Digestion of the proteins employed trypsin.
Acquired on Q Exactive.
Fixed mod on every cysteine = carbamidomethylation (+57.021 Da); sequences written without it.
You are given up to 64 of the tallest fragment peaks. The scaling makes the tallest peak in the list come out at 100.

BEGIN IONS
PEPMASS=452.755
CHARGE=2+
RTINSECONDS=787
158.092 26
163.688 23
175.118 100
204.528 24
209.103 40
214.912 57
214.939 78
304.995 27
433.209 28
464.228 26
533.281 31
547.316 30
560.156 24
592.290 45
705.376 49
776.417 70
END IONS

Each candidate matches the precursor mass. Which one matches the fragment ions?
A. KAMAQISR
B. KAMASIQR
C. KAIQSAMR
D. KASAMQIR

Chosen: C (KAIQSAMR). Ion matches (b and y): 3 for A, 3 for B, 5 for C and 3 for D.

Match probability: 99%
Marked peaks: 175.12 is y1, 776.42 is y7, 705.38 is y6, 592.29 is y5, 158.09 is y1-NH3, 464.23 is y4